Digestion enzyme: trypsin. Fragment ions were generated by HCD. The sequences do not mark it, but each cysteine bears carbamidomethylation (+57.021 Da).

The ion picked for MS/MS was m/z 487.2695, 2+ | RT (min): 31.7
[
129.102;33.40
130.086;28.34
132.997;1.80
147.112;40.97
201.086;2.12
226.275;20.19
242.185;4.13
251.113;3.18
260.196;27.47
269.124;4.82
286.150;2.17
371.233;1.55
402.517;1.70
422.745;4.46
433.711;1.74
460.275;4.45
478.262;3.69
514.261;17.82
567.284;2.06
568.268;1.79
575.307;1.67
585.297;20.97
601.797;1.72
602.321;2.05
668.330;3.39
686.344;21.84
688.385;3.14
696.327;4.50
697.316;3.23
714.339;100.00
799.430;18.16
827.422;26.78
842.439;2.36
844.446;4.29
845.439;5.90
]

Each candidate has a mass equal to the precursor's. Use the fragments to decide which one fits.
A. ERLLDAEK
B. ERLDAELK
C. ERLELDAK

ERLDAELK, listed as B. Matches among the b and y ions: 6 for A, 11 for B and 6 for C.

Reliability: confident
Peaks accounted for:
| m/z | ion |
|---|---|
| 714.339 | b6 |
| 147.112 | y1 |
| 129.102 | y1-H2O |
| 130.086 | y1-NH3 |
| 260.196 | y2 |
| 827.422 | b7 |
| 686.344 | a6 |
| 585.297 | b5 |
| 799.430 | a7 |
| 514.261 | b4 |
| 269.124 | b2-NH3 |
| 696.327 | b6-H2O |
| 422.745 | y7²⁺ |
| 460.275 | y4 |
| 242.185 | y2-H2O |
| 478.262 | precursor-H2O²⁺ |
| 697.316 | b6-NH3 |
| 688.385 | y6 |
| 286.150 | b2 |
| 201.086 | internal-AE |
| 567.284 | b5-H2O |
| 568.268 | b5-NH3 |
| 575.307 | y5 |